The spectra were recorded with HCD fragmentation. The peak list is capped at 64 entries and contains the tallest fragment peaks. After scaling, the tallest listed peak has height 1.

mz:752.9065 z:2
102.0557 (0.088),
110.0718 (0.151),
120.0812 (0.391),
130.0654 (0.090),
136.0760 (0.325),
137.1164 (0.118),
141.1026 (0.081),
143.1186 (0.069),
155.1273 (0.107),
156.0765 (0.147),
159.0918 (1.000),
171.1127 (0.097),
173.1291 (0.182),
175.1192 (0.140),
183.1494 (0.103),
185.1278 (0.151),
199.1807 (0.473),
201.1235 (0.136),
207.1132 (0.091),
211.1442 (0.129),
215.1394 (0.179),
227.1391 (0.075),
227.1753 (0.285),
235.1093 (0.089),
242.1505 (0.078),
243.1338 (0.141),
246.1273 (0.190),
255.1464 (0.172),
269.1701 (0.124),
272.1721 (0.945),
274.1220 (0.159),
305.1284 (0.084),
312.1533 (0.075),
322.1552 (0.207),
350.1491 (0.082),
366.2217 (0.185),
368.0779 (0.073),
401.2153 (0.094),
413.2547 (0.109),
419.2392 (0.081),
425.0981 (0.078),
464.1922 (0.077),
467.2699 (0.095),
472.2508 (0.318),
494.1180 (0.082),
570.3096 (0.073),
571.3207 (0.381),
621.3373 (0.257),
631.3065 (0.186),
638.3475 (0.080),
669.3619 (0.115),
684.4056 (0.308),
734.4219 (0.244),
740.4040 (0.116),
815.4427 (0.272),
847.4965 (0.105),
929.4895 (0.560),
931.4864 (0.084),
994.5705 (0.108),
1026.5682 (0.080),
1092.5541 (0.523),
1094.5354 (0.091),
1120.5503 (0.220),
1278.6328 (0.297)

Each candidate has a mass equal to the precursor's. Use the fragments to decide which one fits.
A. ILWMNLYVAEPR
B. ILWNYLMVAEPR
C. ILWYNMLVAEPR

(C)
Matches among the b and y ions: 9 for A, 10 for B and 12 for C.

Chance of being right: 0.99
Peak assignments:
102.0557,immonium E
136.0760,immonium Y
143.1186,internal VA-CO
159.0918,immonium W
171.1127,internal VA
175.1192,y1
199.1807,a2
227.1753,b2
255.1464,y2-NH3
272.1721,y2
322.1552,internal WY-CO
350.1491,internal WY
401.2153,y3
413.2547,b3
464.1922,internal WYN
472.2508,y4
571.3207,y5
631.3065,y10-NH3²⁺
684.4056,y6
815.4427,y7
929.4895,y8
1092.5541,y9
1278.6328,y10